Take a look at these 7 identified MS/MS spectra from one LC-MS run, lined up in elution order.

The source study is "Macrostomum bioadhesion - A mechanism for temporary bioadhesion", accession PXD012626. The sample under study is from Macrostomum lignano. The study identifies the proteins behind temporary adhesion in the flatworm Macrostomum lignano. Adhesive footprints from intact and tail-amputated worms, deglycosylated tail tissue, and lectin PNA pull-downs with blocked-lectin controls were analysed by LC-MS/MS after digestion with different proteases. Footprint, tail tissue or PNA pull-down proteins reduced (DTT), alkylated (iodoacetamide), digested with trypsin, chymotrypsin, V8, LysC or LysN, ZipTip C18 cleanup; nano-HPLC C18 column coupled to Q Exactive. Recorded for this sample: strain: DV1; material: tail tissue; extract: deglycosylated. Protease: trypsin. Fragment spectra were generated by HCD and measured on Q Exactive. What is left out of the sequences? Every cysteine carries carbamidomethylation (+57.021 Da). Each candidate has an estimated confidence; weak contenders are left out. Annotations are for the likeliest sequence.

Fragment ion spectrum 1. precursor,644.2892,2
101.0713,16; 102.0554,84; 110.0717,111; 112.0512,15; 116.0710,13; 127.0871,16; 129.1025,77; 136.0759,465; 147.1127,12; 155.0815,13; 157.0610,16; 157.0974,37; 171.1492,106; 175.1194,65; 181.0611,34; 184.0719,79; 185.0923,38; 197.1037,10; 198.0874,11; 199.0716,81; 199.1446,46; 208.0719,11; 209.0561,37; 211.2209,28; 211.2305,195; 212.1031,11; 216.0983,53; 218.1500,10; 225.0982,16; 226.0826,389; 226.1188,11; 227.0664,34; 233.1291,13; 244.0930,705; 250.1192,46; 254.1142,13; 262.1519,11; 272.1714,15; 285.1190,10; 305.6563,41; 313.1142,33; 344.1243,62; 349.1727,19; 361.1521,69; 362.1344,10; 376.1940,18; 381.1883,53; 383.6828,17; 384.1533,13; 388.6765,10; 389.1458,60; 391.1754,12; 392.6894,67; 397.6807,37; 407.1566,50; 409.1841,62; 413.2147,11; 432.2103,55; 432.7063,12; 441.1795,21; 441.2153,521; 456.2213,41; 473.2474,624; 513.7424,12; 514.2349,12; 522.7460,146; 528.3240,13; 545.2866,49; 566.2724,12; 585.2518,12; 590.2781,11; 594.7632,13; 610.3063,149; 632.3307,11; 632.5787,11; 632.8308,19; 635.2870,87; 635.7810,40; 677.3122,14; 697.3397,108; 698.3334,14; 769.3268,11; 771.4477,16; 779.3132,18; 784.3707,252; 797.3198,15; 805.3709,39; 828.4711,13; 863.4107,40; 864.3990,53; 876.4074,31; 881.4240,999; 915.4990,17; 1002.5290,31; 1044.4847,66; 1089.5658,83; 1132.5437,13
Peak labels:
102.0554 → a1
110.0717 → immonium H
136.0759 → immonium Y
157.0974 → internal PS-28
175.1194 → y1
185.0923 → internal PS
197.1037 → internal SH-28
212.1031 → internal PN
216.0983 → a2
225.0982 → internal SH
226.0826 → b2-18
227.0664 → b2-17
244.0930 → b2
262.1519 → y2
305.6563 → y5(2+)
349.1727 → y6(2+)
376.1940 → y3
383.6828 → y7-18(2+)
389.1458 → b3-18
392.6894 → y7(2+)
407.1566 → b3
409.1841 → internal PSSH
432.2103 → y8-18(2+)
432.7063 → y8-17(2+)
441.2153 → y8(2+)
456.2213 → y4-17
473.2474 → y4
513.7424 → y9-18(2+)
514.2349 → y9-17(2+)
522.7460 → y9(2+)
610.3063 → y5
635.2870 → prec-18(2+)
635.7810 → prec-17(2+)
697.3397 → y6
784.3707 → y7
797.3198 → b7-18
863.4107 → y8-18
864.3990 → y8-17
881.4240 → y8
1044.4847 → y9
Rank 1: ENYPSSHPNSR
Confidence: 0.99
Alternative assignments: none

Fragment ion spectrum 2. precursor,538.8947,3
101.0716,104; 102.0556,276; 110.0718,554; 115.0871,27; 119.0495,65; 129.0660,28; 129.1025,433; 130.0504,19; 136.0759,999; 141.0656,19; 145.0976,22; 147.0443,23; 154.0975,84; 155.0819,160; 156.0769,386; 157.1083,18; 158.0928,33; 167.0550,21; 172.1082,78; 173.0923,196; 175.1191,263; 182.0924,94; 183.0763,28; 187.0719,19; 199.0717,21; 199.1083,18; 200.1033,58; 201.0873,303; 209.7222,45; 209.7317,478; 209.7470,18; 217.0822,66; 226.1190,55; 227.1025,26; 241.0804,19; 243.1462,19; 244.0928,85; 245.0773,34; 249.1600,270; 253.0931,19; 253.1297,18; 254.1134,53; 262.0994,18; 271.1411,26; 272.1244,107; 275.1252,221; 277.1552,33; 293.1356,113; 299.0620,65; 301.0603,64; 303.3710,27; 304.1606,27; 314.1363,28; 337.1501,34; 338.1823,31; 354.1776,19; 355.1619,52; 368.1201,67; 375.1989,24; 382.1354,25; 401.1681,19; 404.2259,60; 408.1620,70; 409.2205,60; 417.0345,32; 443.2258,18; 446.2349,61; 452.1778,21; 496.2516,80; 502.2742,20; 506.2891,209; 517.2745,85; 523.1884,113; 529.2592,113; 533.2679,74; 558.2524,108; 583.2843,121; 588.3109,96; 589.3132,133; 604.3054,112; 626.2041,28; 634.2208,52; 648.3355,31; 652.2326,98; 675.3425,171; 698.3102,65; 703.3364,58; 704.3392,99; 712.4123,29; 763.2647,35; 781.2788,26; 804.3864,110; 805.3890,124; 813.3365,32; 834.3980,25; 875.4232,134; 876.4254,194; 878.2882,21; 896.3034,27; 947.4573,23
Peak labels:
102.0556 → immonium E
110.0718 → immonium H
136.0759 → immonium Y
156.0769 → y1
249.1600 → a2
253.0931 → y4-18(2+)
262.0994 → y4(2+)
275.1252 → y2-18
277.1552 → b2
293.1356 → y2
368.1201 → internal DDH
382.1354 → y6-18(2+)
408.1620 → y3
443.2258 → internal KNEA
523.1884 → y4
634.2208 → y5-18
648.3355 → b5
652.2326 → y5
763.2647 → y6-18
781.2788 → y6
834.3980 → b7
878.2882 → y7-18
896.3034 → y7
Rank 1: YLKNEADEEDDHH
Confidence: 0.99
Alternative assignments: none
Probable second peptide in the scan: QAATDAAAAER, charge 2, m/z 537.76; its peaks: y1 175.1191, b2 200.1033, b3 271.1411, y2 304.1606, y3 375.1989, y4 446.2349, y5 517.2745, b6 558.2524, y6 588.3109, y7 703.3364, y8 804.3864, y9 875.4232

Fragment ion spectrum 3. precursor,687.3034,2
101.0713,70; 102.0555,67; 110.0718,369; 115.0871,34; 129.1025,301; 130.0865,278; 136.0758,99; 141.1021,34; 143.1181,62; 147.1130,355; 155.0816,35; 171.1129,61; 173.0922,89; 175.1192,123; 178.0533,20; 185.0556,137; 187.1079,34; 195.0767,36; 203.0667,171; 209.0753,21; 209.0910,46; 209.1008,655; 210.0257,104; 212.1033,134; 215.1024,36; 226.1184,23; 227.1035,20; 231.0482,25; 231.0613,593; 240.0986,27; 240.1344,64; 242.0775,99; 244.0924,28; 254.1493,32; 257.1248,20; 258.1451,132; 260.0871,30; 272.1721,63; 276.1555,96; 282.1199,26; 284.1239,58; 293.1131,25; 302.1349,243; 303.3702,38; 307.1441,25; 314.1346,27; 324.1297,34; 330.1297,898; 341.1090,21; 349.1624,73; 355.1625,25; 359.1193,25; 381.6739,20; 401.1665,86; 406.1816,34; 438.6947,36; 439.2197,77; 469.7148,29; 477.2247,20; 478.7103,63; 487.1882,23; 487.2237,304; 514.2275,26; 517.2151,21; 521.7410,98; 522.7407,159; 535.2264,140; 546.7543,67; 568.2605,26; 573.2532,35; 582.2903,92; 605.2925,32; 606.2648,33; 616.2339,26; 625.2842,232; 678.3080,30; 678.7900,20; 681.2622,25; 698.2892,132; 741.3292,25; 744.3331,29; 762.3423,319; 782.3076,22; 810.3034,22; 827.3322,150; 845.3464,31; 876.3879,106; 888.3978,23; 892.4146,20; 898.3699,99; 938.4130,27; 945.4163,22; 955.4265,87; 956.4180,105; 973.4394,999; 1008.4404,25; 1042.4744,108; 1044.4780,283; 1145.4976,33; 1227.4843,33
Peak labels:
102.0555 → immonium E
110.0718 → immonium H
129.1025 → y1-18
130.0865 → y1-17
136.0758 → immonium Y
143.1181 → internal VA-28
147.1130 → y1
171.1129 → internal VA
187.1079 → internal DV-28
203.0667 → a2
212.1033 → internal PN
215.1024 → internal DV
231.0613 → b2
258.1451 → y2-18
276.1555 → y2
293.1131 → internal EY
302.1349 → a3
324.1297 → internal HGE
330.1297 → b3
349.1624 → internal PNH
381.6739 → y6(2+)
401.1665 → b4
406.1816 → internal PNHG
438.6947 → y7(2+)
439.2197 → y3
478.7103 → y8-17(2+)
487.2237 → y8(2+)
514.2275 → y9-17(2+)
522.7407 → y9(2+)
535.2264 → internal PNHGE
568.2605 → y4
625.2842 → y5
678.7900 → prec-17(2+)
698.2892 → internal PNHGEY
744.3331 → y6-18
762.3423 → y6
876.3879 → y7
955.4265 → y8-18
956.4180 → y8-17
973.4394 → y8
1044.4780 → y9
1227.4843 → b11
Rank 1: DDVAPNHGEYEK
Confidence: 0.99
Alternative assignments: none

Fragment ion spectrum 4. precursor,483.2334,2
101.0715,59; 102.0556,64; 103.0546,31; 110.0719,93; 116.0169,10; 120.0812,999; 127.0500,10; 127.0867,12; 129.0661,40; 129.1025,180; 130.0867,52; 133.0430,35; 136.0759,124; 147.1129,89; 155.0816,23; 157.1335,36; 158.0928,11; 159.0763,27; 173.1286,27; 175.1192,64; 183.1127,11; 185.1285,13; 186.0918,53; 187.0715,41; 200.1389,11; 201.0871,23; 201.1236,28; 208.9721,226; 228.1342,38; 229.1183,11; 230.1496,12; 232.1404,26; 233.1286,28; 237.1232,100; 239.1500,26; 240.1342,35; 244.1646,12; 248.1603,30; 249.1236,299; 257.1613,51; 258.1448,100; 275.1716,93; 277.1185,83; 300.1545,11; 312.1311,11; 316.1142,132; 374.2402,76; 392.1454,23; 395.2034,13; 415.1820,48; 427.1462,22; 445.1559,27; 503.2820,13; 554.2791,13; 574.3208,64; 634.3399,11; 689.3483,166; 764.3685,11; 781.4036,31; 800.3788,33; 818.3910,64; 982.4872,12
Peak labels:
101.0715 → immonium Q
102.0556 → immonium E
120.0812 → immonium F
129.1025 → y1-18
130.0867 → y1-17
147.1129 → y1
159.0763 → internal DA-28
187.0715 → internal DA
200.1389 → internal VQ-28
201.0871 → internal AE
201.1236 → internal EV-28
228.1342 → internal VQ
229.1183 → internal EV
249.1236 → a2
257.1613 → y2-18
258.1448 → y2-17
275.1716 → y2
277.1185 → b2
300.1545 → internal AEV
316.1142 → internal EDA
374.2402 → y3
392.1454 → b3
415.1820 → internal DAEV
445.1559 → internal EDAE
503.2820 → y4
574.3208 → y5
689.3483 → y6
800.3788 → y7-18
818.3910 → y7
Rank 1: FEDAEVQK
Confidence: 0.99
Alternative assignments: none

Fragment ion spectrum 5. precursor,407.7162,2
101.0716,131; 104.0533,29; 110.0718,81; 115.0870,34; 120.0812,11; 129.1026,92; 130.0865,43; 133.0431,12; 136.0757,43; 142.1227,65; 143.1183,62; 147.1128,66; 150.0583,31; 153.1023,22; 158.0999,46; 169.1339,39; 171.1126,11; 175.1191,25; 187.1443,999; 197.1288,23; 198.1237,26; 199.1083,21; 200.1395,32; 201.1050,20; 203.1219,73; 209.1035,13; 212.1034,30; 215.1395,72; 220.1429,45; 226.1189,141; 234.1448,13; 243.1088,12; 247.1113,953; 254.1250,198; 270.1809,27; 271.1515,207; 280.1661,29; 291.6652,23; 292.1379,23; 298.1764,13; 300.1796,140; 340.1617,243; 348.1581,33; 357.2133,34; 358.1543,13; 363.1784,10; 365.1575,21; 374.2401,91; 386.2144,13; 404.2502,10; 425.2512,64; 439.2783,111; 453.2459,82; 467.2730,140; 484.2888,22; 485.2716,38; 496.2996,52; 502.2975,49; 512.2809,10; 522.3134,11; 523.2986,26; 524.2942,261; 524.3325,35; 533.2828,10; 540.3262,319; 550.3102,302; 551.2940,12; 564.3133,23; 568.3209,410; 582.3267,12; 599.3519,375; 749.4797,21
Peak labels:
104.0533 → immonium M
150.0583 → y1
247.1113 → y2
254.1250 → b2-17
271.1515 → b2
280.1661 → internal PVT-18
298.1764 → internal PVT
348.1581 → y3
439.2783 → a4
467.2730 → b4
540.3262 → a5
550.3102 → b5-18
551.2940 → b5-17
568.3209 → b5
Rank 1: NRPVTPM
Confidence: 0.95
Alternative assignments: none

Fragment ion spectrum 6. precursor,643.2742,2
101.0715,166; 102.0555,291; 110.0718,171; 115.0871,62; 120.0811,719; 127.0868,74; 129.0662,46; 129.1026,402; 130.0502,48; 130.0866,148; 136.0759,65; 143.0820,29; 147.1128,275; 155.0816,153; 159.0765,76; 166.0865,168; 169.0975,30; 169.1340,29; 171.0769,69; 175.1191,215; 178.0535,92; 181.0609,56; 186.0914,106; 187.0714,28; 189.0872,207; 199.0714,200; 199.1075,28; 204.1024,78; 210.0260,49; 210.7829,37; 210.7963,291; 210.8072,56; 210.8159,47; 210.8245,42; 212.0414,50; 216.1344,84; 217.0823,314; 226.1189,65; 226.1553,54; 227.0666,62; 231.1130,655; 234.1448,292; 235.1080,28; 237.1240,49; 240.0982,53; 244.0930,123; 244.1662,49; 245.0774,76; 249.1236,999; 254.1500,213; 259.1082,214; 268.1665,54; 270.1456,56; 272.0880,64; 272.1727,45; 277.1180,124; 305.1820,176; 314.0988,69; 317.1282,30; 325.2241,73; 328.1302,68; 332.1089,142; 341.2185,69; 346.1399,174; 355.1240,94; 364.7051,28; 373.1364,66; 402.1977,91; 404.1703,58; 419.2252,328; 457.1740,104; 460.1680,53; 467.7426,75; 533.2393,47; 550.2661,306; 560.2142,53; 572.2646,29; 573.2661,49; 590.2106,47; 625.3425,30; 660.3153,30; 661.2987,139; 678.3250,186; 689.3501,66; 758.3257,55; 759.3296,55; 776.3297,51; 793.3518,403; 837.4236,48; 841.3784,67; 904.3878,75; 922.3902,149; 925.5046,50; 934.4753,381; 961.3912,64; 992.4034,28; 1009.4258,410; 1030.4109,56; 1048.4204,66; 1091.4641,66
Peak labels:
101.0715 → immonium Q
102.0555 → a1
120.0811 → immonium F
129.1026 → y1-18
130.0866 → y1-17
147.1128 → y1
159.0765 → internal AS
189.0872 → internal SE-28
199.0714 → internal SE-18
216.1344 → y2-18
217.0823 → internal SE
227.0666 → internal ED-18
234.1448 → y2
235.1080 → internal FS
244.0930 → internal DQ
245.0774 → internal ED
249.1236 → a2
259.1082 → b2-18
277.1180 → b2
305.1820 → y3
314.0988 → internal SED-18
317.1282 → internal MNA
332.1089 → internal SED
346.1399 → b3-18
355.1240 → internal EDQ-18
373.1364 → internal EDQ
402.1977 → y4-17
419.2252 → y4
460.1680 → internal SEDQ
533.2393 → y5-17
550.2661 → y5
590.2106 → b5-18
660.3153 → y6-18
661.2987 → y6-17
678.3250 → y6
776.3297 → y7-17
793.3518 → y7
904.3878 → y8-18
922.3902 → y8
992.4034 → y9-17
1009.4258 → y9
Rank 1: EFSEDQMNASK
Confidence: 0.99
Alternative assignments: none

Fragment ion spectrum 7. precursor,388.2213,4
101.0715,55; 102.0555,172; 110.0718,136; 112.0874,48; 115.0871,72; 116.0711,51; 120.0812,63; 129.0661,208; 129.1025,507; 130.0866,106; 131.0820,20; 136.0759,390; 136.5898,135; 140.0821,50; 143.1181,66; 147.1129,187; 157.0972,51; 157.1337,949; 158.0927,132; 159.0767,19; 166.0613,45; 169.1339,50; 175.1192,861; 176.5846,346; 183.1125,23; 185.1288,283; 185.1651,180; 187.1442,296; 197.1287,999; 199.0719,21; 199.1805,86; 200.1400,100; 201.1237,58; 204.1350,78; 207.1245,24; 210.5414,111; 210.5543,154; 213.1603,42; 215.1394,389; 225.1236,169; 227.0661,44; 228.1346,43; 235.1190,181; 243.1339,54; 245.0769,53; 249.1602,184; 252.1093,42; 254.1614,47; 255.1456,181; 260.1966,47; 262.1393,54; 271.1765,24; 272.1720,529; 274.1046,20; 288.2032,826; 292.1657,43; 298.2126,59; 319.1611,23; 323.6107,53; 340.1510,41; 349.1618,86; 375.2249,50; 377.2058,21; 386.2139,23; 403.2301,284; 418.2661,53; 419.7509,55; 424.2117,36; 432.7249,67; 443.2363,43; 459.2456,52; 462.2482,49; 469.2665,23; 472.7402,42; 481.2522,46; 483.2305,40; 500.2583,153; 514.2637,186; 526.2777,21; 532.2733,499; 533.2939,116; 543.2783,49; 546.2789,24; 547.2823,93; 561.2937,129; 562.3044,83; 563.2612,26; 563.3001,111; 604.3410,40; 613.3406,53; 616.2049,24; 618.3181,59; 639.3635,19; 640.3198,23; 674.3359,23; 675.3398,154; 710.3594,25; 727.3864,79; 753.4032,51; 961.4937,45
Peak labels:
110.0718 → immonium H
112.0874 → immonium R-17
136.0759 → immonium Y
136.5898 → y2(2+)
157.1337 → a2
158.0927 → y1-17
175.1192 → y1
185.1288 → b2
228.1346 → internal IGG
254.1614 → y2-18
255.1456 → y2-17
272.1720 → y2
298.2126 → b3
349.1618 → internal PHN
386.2139 → y3
424.2117 → y8-17(2+)
432.7249 → y8(2+)
443.2363 → y4
462.2482 → internal PHNI
469.2665 → b8(2+)
472.7402 → y9-17(2+)
481.2522 → y9(2+)
483.2305 → y5-17
500.2583 → y5
526.2777 → internal YKPH
613.3406 → y6
618.3181 → y11-17(2+)
710.3594 → y7-17
727.3864 → y7
961.4937 → y9
Rank 1: AILYKPHNIGGNPR
Confidence: 0.99
Alternative assignments: none